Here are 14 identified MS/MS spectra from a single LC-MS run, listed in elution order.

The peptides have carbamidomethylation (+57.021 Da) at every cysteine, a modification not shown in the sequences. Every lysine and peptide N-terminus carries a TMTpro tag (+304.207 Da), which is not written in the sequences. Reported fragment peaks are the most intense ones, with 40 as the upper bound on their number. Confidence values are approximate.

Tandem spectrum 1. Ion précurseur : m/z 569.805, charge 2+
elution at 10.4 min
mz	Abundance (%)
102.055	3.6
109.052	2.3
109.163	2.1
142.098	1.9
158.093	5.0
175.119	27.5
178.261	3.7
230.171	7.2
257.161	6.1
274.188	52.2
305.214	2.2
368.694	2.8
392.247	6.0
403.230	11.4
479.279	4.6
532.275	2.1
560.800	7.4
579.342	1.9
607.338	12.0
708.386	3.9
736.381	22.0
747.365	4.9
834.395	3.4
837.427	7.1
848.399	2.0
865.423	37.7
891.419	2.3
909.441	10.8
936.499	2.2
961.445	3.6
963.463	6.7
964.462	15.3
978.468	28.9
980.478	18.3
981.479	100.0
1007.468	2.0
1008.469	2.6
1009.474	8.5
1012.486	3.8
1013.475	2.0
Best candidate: SSQEEVR
Est. probability: 99%
Matched intensity: 49%
Interpreted peaks: y(1) 175.119, y(2) 274.188, y(3) 403.230, y(4) 532.275, y(6) 747.365, b(1) 392.247, b(2) 479.279, b(3) 607.338, b(4) 736.381, b(5) 865.423, y(1)-NH3 158.093, y(2)-NH3 257.161, b(5)-NH3 848.399, a(3) 579.342, a(4) 708.386, a(5) 837.427, parent-H2O 2+ 560.800, imm. E 102.055, intact tag 305.214

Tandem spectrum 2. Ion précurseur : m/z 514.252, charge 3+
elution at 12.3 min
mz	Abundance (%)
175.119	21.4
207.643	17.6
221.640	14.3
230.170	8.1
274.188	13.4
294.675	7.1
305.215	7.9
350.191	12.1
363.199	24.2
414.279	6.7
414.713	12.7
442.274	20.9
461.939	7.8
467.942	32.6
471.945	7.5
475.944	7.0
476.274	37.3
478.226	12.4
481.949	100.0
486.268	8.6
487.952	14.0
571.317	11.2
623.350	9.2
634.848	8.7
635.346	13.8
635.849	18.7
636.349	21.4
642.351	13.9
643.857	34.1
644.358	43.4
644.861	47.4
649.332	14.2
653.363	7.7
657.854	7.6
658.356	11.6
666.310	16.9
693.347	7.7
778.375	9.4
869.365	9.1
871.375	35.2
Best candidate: HEQEYM[+15.9949]EVR
Est. probability: 99%
Matched intensity: 21%
Source protein: Transmembrane emp24 domain-containing protein 2 (Tmed2, Q9R0Q3)
Interpreted peaks: y(1) 175.119, y(2) 274.188, b(1) 442.274, b(1) 2+ 221.640, b(2) 571.317, b(3) 2+ 350.191, b(4) 2+ 414.713, y(4)-CH4SO 486.268, y(5)-CH4SO 649.332, y(6)-CH4SO 778.375, a(1) 414.279, intact tag 305.215

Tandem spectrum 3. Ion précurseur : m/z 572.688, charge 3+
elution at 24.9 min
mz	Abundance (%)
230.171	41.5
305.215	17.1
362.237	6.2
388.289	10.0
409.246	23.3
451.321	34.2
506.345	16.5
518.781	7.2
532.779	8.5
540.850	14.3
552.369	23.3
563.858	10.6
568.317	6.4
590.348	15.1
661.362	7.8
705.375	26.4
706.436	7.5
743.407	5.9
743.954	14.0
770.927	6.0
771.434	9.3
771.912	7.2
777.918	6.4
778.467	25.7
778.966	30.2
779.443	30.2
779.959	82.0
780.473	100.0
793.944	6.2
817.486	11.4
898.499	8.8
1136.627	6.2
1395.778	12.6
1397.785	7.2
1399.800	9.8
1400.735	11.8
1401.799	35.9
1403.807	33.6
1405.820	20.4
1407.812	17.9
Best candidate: GIDDQKK
Est. probability: 90%
Matched intensity: 16%
Source protein: Spliceosome-associated protein CWC15 homolog (Cwc15, Q9JHS9)
Interpreted peaks: y(1) 451.321, y(3) 2+ 506.345, y(4) 2+ 563.858, b(1) 362.237, b(3) 590.348, b(4) 705.375, intact tag 305.215

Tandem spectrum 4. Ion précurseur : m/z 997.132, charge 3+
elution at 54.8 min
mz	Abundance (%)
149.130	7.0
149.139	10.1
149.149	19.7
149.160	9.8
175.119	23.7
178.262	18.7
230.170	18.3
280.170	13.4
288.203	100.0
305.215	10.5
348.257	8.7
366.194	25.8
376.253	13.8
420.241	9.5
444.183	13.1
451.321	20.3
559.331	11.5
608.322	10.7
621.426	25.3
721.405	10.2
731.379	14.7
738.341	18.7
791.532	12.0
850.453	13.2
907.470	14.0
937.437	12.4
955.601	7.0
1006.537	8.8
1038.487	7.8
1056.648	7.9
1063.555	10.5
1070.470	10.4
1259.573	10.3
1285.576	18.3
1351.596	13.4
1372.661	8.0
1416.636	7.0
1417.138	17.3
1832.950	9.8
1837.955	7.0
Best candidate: DSTIEGVGISGEFCENSGDGDRDIR
Est. probability: 90%
Matched intensity: 55%
Source protein: Complement component C8 alpha chain (C8a, Q8K182)
Interpreted peaks: y(1) 175.119, y(2) 288.203, y(4) 559.331, y(4) 2+ 280.170, y(6) 731.379, y(6) 2+ 366.194, y(20) 2+ 1070.470, y(24) 2+ 1285.576, b(1) 420.241, b(3) 608.322, b(4) 721.405, b(5) 850.453, b(6) 907.470, b(7) 1006.537, b(8) 1063.555, b(23) 2+ 1351.596, internal DGDR 444.183, intact tag 305.215
Looks chimeric with: ASCDAQTYGIGLK (2+, m/z 996.54): y(1) 451.321, y(3) 621.426, b(4) 738.341, y(5) 791.532, b(6) 937.437, b(7) 1038.487

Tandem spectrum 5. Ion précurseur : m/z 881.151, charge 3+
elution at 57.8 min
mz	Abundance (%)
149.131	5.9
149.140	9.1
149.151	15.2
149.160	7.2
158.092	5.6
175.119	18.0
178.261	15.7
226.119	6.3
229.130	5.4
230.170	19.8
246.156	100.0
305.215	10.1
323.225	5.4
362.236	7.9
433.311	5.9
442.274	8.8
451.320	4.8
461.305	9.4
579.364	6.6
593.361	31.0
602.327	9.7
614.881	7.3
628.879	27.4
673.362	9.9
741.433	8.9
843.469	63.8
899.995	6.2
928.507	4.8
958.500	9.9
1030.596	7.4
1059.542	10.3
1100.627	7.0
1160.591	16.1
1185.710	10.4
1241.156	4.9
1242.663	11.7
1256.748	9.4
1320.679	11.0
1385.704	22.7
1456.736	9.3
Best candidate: GVKYEAPQTTDGLAGALDAR
Est. probability: 99%
Matched intensity: 74%
Source protein: Target of Myb1 membrane trafficking protein (Tom1, O88746)
Interpreted peaks: y(1) 175.119, y(2) 246.156, y(6) 602.327, y(7) 673.362, y(9) 843.469, y(10) 958.500, y(11) 1059.542, y(12) 1160.591, y(14) 1385.704, y(15) 1456.736, b(1) 362.236, b(2) 461.305, b(5) 1185.710, b(5) 2+ 593.361, b(6) 1256.748, b(6) 2+ 628.879, b(8) 2+ 741.433, b(11) 2+ 899.995, b(12) 2+ 928.507, y(1)-NH3 158.092, y(2)-NH3 229.130, a(2) 433.311, internal PQ 226.119, intact tag 305.215

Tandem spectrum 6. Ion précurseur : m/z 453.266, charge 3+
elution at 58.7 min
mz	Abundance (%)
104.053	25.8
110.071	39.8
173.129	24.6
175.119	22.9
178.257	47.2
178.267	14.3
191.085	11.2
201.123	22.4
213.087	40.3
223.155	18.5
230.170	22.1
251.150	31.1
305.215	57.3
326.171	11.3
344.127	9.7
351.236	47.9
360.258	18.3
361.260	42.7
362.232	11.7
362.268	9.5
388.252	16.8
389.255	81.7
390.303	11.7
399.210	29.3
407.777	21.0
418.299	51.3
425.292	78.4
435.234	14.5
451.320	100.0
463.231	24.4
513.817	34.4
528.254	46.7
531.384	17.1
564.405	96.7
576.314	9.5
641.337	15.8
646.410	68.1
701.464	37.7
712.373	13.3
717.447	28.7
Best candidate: LIDALESHR
Est. probability: 99%
Matched intensity: 30%
Source protein: Sulfhydryl oxidase 1 (Qsox1, Q8BND5)
Interpreted peaks: y(1) 175.119, y(3) 399.210, y(4) 528.254, y(5) 641.337, y(6) 712.373, b(1) 418.299, b(2) 531.384, b(3) 646.410, b(4) 717.447, a(1) 390.303, imm. H 110.071, intact tag 305.215

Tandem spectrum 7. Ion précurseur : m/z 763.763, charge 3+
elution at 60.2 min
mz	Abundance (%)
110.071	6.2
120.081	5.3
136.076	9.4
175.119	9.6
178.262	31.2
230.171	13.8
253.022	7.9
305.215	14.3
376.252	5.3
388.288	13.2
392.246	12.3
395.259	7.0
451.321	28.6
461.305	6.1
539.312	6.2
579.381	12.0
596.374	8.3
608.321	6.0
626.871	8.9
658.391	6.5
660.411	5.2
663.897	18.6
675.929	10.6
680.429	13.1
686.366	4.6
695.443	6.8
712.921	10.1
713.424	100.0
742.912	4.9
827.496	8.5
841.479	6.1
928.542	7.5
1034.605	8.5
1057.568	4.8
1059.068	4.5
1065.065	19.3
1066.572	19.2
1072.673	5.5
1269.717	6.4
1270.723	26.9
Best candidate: TSDSEDKLFSPVISR
Est. probability: 90%
Matched intensity: 13%
Source protein: DENN domain-containing protein 4C (Dennd4c, A6H8H2)
Interpreted peaks: y(1) 175.119, y(6) 658.391, y(9) 2+ 675.929, y(12) 2+ 841.479, b(3) 608.321, b(7) 2+ 686.366, b(8) 2+ 742.912, imm. F 120.081, intact tag 305.215

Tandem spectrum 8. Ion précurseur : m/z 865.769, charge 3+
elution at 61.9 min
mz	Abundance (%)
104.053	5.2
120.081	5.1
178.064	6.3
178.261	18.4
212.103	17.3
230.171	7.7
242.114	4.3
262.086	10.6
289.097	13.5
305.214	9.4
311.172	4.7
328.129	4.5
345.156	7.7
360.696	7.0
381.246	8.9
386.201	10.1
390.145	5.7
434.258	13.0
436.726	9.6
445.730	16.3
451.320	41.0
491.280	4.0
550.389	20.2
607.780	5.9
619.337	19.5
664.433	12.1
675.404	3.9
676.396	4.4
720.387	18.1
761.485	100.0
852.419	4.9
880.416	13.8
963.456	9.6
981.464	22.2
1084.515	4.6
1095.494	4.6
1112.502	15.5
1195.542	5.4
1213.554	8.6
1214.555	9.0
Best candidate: EGQTCTMTCQFSVPNVK
Est. probability: 99%
Matched intensity: 78%
Source protein: Titin (Ttn, A2ASS6)
Interpreted peaks: y(1) 451.320, y(2) 550.389, y(3) 664.433, y(4) 761.485, y(4) 2+ 381.246, b(1) 434.258, b(2) 491.280, b(3) 619.337, b(4) 720.387, b(5) 880.416, b(6) 981.464, b(7) 1112.502, b(8) 1213.554, b(6)-H2O 963.456, b(8)-H2O 1195.542, a(5) 852.419, a(7) 1084.515, internal PN 212.103, internal TC 262.086, internal CQ 289.097, internal VPN 311.172, internal QTC 390.145, imm. M 104.053, imm. F 120.081, intact tag 305.214, b(8) isotope 1214.555

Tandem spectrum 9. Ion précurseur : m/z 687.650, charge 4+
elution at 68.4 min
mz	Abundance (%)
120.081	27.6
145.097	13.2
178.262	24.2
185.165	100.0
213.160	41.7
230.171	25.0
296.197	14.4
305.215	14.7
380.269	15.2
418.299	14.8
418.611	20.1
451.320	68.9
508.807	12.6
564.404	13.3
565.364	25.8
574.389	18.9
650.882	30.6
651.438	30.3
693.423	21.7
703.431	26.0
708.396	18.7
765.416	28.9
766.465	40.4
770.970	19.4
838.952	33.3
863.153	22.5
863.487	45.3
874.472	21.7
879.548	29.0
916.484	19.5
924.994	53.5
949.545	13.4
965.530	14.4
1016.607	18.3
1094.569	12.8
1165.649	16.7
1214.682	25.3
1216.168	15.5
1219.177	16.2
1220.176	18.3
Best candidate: LGVEFDEITADDRKVK
Est. probability: 99%
Matched intensity: 27%
Source protein: Fatty acid-binding protein, adipocyte (Fabp4, P04117)
Interpreted peaks: y(1) 451.320, y(4) 3+ 380.269, y(5) 3+ 418.611, y(8) 2+ 770.970, y(11) 2+ 949.545, y(15) 2+ 1165.649, b(1) 418.299, b(3) 574.389, b(4) 703.431, b(6) 965.530, b(7) 1094.569, imm. F 120.081, intact tag 305.215

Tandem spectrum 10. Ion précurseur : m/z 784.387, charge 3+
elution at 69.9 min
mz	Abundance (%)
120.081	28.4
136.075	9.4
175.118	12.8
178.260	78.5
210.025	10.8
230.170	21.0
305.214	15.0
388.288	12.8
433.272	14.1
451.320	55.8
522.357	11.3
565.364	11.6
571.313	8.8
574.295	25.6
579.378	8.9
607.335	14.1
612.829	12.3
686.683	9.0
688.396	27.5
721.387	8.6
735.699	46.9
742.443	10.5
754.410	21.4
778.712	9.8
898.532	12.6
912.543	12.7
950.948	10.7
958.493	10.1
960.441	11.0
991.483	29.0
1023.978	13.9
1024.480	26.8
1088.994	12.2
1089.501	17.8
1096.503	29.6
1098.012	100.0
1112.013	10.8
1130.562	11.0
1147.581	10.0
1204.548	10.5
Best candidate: QSSFFGMDRPSQLRDEF
Est. probability: 90%
Matched intensity: 23%
Source protein: GDP-fucose protein O-fucosyltransferase 1 (Pofut1, Q91ZW2)
Interpreted peaks: y(8) 991.483, y(9) 1147.581, y(9) 2+ 574.295, b(1) 433.272, b(3) 607.335, b(4) 754.410, b(6) 958.493, y(9)-NH3 1130.562, parent-NH3 3+ 778.712, imm. F 120.081, intact tag 305.214

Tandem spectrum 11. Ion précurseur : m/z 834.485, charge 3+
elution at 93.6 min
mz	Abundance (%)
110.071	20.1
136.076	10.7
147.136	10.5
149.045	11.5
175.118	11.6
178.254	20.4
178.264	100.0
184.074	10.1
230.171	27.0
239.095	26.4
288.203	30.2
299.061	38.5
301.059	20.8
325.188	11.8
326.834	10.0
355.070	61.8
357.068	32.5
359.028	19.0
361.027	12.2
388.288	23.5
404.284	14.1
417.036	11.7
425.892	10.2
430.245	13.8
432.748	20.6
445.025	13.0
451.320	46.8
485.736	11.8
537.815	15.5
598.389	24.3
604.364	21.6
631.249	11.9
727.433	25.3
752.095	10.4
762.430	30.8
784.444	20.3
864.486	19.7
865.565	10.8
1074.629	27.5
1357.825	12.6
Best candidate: VAETGPLNLIDPIHEFK
Est. probability: 99%
Matched intensity: 32%
Source protein: Sterile alpha motif domain-containing protein 9-like (Samd9l, Q69Z37)
Interpreted peaks: y(1) 451.320, y(2) 598.389, y(3) 727.433, y(4) 864.486, y(4) 2+ 432.748, y(6) 1074.629, y(6) 2+ 537.815, b(1) 404.284, b(3) 604.364, b(5) 762.430, internal PLN 325.188, imm. H 110.071

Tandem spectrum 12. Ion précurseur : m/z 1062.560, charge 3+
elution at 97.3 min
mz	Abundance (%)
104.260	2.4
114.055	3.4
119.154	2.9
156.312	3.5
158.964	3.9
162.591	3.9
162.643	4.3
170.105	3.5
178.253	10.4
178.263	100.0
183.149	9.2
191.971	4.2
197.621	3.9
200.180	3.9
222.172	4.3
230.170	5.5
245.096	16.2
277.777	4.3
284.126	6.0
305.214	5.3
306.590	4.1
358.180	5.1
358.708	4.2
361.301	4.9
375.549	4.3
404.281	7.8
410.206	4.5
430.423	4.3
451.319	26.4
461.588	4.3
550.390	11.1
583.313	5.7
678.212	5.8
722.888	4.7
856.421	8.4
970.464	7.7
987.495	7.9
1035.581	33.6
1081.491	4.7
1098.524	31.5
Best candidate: VYCENQPM[+15.9949]LPIGLSDIPGEAMVK
Est. probability: 90%
Matched intensity: 39%
Interpreted peaks: y(1) 451.319, y(2) 550.390, y(7) 1035.581, b(1) 404.281, b(4) 856.421, b(5) 970.464, b(6) 1098.524, b(6)-NH3 1081.491, internal PGE 284.126, internal PM[+15.9949]L 358.180, internal PIGLSD 583.313, intact tag 305.214

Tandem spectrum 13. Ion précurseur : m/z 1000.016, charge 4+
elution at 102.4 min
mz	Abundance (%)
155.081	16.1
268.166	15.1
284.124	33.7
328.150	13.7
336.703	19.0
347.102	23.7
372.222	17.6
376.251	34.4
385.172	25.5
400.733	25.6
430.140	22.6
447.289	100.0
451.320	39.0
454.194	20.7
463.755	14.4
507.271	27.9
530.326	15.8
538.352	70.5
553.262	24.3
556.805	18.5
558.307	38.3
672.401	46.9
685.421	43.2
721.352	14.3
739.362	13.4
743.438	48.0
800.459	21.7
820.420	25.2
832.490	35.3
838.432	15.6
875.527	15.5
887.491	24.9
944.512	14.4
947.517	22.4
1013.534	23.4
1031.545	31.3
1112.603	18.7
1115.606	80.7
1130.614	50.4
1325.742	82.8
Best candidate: AAPQAGSGSVCGETASVPGLPTEGSVPLPADFFSK
Est. probability: 90%
Matched intensity: 77%
Source protein: Microtubule-associated protein tau (Mapt, P10637)
Interpreted peaks: y(1) 451.320, y(2) 538.352, y(3) 685.421, y(4) 832.490, y(5) 947.517, y(7) 1115.606, y(7) 2+ 558.307, y(9) 1325.742, b(1) 376.251, b(2) 447.289, b(4) 672.401, b(5) 743.438, b(6) 800.459, b(7) 887.491, b(8) 944.512, b(9) 1031.545, b(10) 1130.614, b(9)-H2O 1013.534, b(10)-H2O 1112.603, internal PG 155.081, internal PGL 268.166, internal PAD 284.124, internal PTE 328.150, internal CGE 347.102, internal PTEG 385.172

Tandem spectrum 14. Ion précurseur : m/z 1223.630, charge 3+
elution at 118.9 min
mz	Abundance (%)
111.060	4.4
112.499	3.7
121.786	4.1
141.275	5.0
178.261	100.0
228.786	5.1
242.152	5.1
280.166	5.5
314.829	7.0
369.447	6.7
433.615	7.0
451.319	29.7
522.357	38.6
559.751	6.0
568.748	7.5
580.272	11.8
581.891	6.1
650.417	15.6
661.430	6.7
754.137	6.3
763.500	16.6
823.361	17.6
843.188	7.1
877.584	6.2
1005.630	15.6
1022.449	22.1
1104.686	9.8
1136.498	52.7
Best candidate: CDQDAQNPLSAGLQGACLMETVELLQAK
Est. probability: 90%
Matched intensity: 55%
Source protein: Dynactin subunit 2 (Dctn2, Q99KJ8)
Interpreted peaks: y(1) 451.319, y(2) 522.357, y(3) 650.417, y(4) 763.500, y(6) 1005.630, y(7) 1104.686, b(2) 580.272, b(4) 823.361, b(6) 1022.449, b(7) 1136.498, internal LQ 242.152

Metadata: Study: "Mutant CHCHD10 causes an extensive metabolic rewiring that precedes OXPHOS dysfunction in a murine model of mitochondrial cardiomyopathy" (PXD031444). The sample material stems from Mus musculus. Sample conditions: material: heart. The enzyme used for digestion was trypsin. Fragmentation: HCD; instrument: Orbitrap Fusion Lumos.